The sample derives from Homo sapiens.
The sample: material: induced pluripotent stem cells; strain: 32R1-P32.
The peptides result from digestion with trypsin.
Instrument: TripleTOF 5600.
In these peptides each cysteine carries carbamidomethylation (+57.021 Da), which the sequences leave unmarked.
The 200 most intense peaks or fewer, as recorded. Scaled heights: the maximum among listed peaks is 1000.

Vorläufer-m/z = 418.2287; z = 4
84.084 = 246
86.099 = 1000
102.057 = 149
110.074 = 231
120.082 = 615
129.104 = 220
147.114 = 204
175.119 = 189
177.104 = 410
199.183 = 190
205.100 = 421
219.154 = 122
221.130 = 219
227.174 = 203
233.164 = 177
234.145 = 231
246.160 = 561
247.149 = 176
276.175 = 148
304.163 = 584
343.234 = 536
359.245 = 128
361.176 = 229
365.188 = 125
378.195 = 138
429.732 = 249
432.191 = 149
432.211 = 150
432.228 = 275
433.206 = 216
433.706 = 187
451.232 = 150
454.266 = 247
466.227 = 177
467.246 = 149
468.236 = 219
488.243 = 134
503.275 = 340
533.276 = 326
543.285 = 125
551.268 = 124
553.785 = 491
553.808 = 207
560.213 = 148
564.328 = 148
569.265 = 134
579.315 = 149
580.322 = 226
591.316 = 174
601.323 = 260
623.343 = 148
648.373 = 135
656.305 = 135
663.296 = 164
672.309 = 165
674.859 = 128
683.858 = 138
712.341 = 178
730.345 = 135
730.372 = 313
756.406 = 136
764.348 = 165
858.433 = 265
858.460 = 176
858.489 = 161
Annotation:
y1 +K	147.114
y3 +PV	343.234
y5 +EE	601.323
y6 +E	730.372
y7 +K	858.460
y7++	429.732
y8++ +F	503.275
y9++ +T	553.785
y11++ +FI	683.858
b2 +GF	205.100
b3 +V	304.163
b4 +F	451.232
b5 +I	564.328
y1-H2O	129.104
y4-H2O	454.266
y6-H2O	712.341
y11-H2O++	674.859
a2	177.104
a3	276.175
immonium L/I	86.099
immonium E	102.057
immonium F	120.082
Proposed sequence: GFVFITFKEEEPVK
Chance of being right: 0.99
Modified residues: none
Calculated mass: 1668.8763 Da
Error: +5.6 ppm
Intensity explained: 47%
Precursor neutral mass: 1668.886 Da
Order taken from the database: G1-F2, P12-V13